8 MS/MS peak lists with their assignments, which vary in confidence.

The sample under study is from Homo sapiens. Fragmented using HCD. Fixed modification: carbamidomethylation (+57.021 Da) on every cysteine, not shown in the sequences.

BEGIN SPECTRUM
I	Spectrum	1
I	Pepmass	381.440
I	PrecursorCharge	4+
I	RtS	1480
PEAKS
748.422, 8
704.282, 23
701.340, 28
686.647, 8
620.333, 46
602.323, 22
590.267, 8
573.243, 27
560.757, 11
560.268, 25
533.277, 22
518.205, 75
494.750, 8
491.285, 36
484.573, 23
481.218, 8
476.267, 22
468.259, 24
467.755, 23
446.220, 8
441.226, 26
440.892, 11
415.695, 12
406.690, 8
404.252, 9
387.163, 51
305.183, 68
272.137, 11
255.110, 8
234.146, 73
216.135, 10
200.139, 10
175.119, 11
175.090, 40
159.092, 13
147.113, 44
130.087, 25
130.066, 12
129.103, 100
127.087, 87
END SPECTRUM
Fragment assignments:
m/z 147.11: y1 +K
m/z 234.15: y2 +S
m/z 305.18: y3 +A
m/z 404.25: y4 +V
m/z 491.29: y5 +S
m/z 620.33: y6 +E
m/z 748.42: y7 +K
m/z 467.76: y8^2 +W
m/z 440.89: y11^3 +DRD
m/z 484.57: y12^3 +M
m/z 129.10: y1-H2O
m/z 130.09: y1-NH3
m/z 216.14: y2-H2O
m/z 602.32: y6-H2O
m/z 175.09: a2
m/z 272.14: int(DR)
m/z 387.16: int(DRD)
m/z 518.21: int(MDRD)
m/z 573.24: int(DRDW)
m/z 159.09: Imm-W
m/z 468.26: y8^2 13C
Match: AMDRDWKESVASK 99%
From protein: Cell division cycle protein 20 homolog B (CDC20B, Q86Y33); Stretches of unproven order: D3-D5

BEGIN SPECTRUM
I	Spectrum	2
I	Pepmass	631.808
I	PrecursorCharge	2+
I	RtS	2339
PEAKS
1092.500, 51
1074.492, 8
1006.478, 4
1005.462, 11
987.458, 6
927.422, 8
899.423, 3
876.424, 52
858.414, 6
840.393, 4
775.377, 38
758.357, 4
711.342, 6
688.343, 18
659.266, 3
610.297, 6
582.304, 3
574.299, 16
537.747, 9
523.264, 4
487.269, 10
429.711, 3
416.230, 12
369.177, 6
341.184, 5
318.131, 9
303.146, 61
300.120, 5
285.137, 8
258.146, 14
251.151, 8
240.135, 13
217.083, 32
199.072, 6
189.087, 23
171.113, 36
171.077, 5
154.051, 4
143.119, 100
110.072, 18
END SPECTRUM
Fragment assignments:
m/z 303.15: y2 +HF
m/z 416.23: y3 +L
m/z 487.27: y4 +A
m/z 574.30: y5 +S
m/z 688.34: y6 +N
m/z 775.38: y7 +S
m/z 876.42: y8 +T
m/z 1005.46: y9 +E
m/z 1092.50: y10 +S
m/z 171.11: b2 +GI
m/z 258.15: b3 +S
m/z 285.14: y2-H2O
m/z 758.36: y7-NH3
m/z 858.41: y8-H2O
m/z 429.71: y8-H2O^2
m/z 987.46: y9-H2O
m/z 1074.49: y10-H2O
m/z 537.75: y10-H2O^2
m/z 240.14: b3-H2O
m/z 369.18: b4-H2O
m/z 143.12: a2
m/z 171.08: int(TS-H2O)
m/z 189.09: int(TS)
m/z 199.07: int(SE-H2O)
m/z 217.08: int(SE)
m/z 251.15: int(LH)
m/z 300.12: int(SET-H2O)
m/z 318.13: int(SET)
m/z 110.07: Imm-H
Match: GISETSNSALHF 99%
From protein: Cell division cycle protein 20 homolog B (CDC20B, Q86Y33); Stretches of unproven order: G1-I2, H11-F12

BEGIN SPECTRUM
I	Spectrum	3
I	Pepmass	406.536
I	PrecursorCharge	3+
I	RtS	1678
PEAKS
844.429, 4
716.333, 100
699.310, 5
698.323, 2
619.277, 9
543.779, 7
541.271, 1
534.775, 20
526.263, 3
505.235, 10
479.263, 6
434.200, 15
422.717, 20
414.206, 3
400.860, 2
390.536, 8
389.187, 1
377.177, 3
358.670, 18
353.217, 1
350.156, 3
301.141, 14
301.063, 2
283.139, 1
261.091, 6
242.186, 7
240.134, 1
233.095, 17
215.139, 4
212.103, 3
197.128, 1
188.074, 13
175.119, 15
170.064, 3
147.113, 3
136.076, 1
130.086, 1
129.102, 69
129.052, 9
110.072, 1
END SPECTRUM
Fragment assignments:
m/z 175.12: y1 +R
m/z 377.18: y3 +SD
m/z 434.20: y4 +G
m/z 505.24: y5 +A
m/z 619.28: y6 +N
m/z 716.33: y7 +P
m/z 358.67: y7^2
m/z 844.43: y8 +K
m/z 422.72: y8^2
m/z 479.26: y9^2 +L
m/z 543.78: y10^2 +E
m/z 261.09: b2 +ME
m/z 301.14: y6-H2O^2
m/z 698.32: y7-H2O
m/z 699.31: y7-NH3
m/z 350.16: y7-NH3^2
m/z 414.21: y8-NH3^2
m/z 534.78: y10-H2O^2
m/z 233.10: a2
m/z 400.86: parent-NH3^3
m/z 212.10: int(PN)
m/z 242.19: int(LK)
m/z 283.14: int(PNA)
Match: MELKPNAGSDR 99%
From protein: Ran-specific GTPase-activating protein (RANBP1, P43487); Stretches of unproven order: S9-D10

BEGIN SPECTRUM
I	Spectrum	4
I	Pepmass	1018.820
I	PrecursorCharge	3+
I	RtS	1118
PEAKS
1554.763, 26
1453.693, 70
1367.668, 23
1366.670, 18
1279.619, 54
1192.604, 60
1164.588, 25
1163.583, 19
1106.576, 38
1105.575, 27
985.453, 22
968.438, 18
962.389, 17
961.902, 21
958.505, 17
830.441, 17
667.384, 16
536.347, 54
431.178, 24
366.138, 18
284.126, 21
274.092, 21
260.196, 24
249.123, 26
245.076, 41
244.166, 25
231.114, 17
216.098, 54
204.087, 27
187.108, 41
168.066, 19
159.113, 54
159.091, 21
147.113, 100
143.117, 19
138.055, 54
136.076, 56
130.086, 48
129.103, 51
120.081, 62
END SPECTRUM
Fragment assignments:
m/z 147.11: y1 +K
m/z 260.20: y2 +L
m/z 536.35: y4 +YL
m/z 667.38: y5 +M
m/z 830.44: y6 +Y
m/z 958.51: y7 +Q
m/z 1105.58: y8 +F
m/z 1192.60: y9 +S
m/z 1279.62: y10 +S
m/z 1366.67: y11 +S
m/z 1453.69: y12 +S
m/z 1554.76: y13 +T
m/z 187.11: b2 +SV
m/z 431.18: b4 +DE
m/z 985.45: b9
m/z 129.10: y1-H2O
m/z 130.09: y1-NH3
m/z 1367.67: y24-H2O^2
m/z 284.13: b3-H2O
m/z 968.44: b9-NH3
m/z 159.11: a2
m/z 216.10: int(SQ)
m/z 245.08: int(DE)
m/z 120.08: Imm-F
m/z 136.08: Imm-Y
m/z 1106.58: y8 13C
Match: SVDELNNNVEAVSQTSSSSFQYMYLLK at M+1 85%; or none of these 15%
From protein: Fibrinogen beta chain (FGB, P02675); Stretches of unproven order: S1-V2, D3-E4, L5-V9, E10-Q14, Y24-L25

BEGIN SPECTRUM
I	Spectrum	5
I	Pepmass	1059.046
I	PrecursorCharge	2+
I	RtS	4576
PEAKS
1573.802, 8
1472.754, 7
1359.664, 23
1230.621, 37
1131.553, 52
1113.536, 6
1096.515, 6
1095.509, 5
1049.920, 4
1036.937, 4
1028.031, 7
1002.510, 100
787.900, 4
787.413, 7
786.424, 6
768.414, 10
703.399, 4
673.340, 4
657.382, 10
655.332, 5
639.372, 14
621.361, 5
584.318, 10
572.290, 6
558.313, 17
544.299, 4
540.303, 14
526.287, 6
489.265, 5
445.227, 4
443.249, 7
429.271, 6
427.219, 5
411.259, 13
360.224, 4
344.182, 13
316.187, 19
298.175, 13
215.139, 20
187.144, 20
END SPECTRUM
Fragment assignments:
m/z 360.22: y3 +NVK
m/z 489.27: y4 +E
m/z 703.40: y6 +TI
m/z 1002.51: y9 +PSD
m/z 1131.55: y10 +E
m/z 1230.62: y11 +V
m/z 1359.66: y12 +E
m/z 1472.75: y13 +L
m/z 1573.80: y14 +T
m/z 1113.54: y10-H2O
m/z 187.14: int(TI-CO)
m/z 215.14: int(TI)
m/z 298.18: int(TIT-H2O)
m/z 316.19: int(TIT)
m/z 344.18: int(TLE)
m/z 429.27: int(TITL)
m/z 443.25: int(TLEV)
Match: (+43.01)-TGKTITLEVEPSDTIENVK 85%; or none of these 15%
Stretches of unproven order: T1-I5, P11-D13, T14-I15, N17-K19

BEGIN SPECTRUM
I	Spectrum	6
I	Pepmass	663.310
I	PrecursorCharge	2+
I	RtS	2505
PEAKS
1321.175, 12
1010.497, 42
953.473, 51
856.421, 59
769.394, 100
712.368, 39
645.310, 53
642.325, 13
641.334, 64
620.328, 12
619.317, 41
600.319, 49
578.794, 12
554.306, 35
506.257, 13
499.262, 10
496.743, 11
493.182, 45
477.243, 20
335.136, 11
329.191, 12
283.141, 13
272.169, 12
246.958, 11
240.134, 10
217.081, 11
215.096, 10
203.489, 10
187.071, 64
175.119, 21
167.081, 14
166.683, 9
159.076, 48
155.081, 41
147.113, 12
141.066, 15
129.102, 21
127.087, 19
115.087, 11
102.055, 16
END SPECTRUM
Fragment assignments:
m/z 175.12: y1 +R
m/z 272.17: y2 +P
m/z 329.19: y3 +G
m/z 554.31: y6 +GPA
m/z 641.33: y7 +S
m/z 712.37: y8 +A
m/z 769.39: y9 +G
m/z 856.42: y10 +S
m/z 953.47: y11 +P
m/z 477.24: y11^2
m/z 1010.50: y12 +G
m/z 187.07: b2 +GE
m/z 496.74: y12-H2O^2
m/z 159.08: a2
m/z 127.09: int(GP-CO)
m/z 155.08: int(GP)
m/z 283.14: int(GPAG)
m/z 102.06: Imm-E
Match: GEQ(+0.98)GPSGASGPAGPR 75%; or GEQGPSGASGPAGPR at M+1 25%
From protein: Collagen alpha-1(I) chain (COL1A1, P02452)

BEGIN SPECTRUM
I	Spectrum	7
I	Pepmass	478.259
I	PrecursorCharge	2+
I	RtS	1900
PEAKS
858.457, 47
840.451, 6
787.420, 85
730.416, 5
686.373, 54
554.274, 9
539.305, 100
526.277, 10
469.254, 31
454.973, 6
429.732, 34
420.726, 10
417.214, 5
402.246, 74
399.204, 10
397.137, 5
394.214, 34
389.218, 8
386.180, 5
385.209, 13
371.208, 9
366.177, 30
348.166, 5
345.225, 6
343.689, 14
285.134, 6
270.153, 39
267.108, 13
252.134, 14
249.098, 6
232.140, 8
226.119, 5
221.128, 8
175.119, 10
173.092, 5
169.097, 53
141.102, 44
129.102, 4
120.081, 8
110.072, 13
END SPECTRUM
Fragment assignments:
m/z 175.12: y1 +R
m/z 232.14: y2 +G
m/z 345.23: y3 +L
m/z 402.25: y4 +G
m/z 539.31: y5 +H
m/z 270.15: y5^2
m/z 686.37: y6 +F
m/z 343.69: y6^2
m/z 787.42: y7 +T
m/z 394.21: y7^2
m/z 858.46: y8 +A
m/z 429.73: y8^2
m/z 169.10: b2 +PA
m/z 417.21: b4 +TF
m/z 554.27: b5 +H
m/z 385.21: y7-H2O^2
m/z 840.45: y8-H2O
m/z 420.73: y8-H2O^2
m/z 252.13: b3-H2O
m/z 399.20: b4-H2O
m/z 141.10: a2
m/z 389.22: a4
m/z 526.28: a5
m/z 469.25: parent-H2O^2
m/z 173.09: int(AT)
m/z 285.13: int(FH)
m/z 386.18: int(TFH)
m/z 110.07: Imm-H
m/z 120.08: Imm-F
Match: PATFHGLGR 99%
From protein: Reticulon-4 receptor (RTN4R, Q9BZR6); Stretches of unproven order: none

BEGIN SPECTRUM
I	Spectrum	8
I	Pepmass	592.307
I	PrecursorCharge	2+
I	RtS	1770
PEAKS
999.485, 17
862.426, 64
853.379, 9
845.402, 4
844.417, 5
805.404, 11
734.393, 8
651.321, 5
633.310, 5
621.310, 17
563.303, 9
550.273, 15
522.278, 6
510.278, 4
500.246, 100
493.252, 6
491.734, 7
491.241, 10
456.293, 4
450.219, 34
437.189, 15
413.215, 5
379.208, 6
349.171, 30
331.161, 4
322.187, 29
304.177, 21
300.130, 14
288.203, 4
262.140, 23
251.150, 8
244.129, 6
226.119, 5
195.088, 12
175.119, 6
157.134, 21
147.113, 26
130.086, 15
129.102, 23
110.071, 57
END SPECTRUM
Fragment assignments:
m/z 147.11: y1 +K
m/z 262.14: y2 +D
m/z 349.17: y3 +S
m/z 450.22: y4 +T
m/z 563.30: y5 +I
m/z 805.40: y7 +NQ
m/z 862.43: y8 +G
m/z 999.49: y9 +H
m/z 500.25: y9^2
m/z 322.19: b3 +ALH
m/z 379.21: b4 +G
m/z 493.25: b5 +N
m/z 621.31: b6 +Q
m/z 734.39: b7 +I
m/z 129.10: y1-H2O
m/z 130.09: y1-NH3
m/z 244.13: y2-H2O
m/z 331.16: y3-H2O
m/z 844.42: y8-H2O
m/z 845.40: y8-NH3
m/z 491.24: y9-H2O^2
m/z 491.73: y9-NH3^2
m/z 304.18: b3-H2O
m/z 157.13: a2
m/z 195.09: int(HG)
m/z 251.15: int(LH)
m/z 300.13: int(GNQ)
m/z 413.22: int(GNQI)
m/z 437.19: int(HGNQ)
m/z 110.07: Imm-H
Match: ALHGNQITSDK 99%
From protein: Fibromodulin (FMOD, Q06828); Stretches of unproven order: A1-L2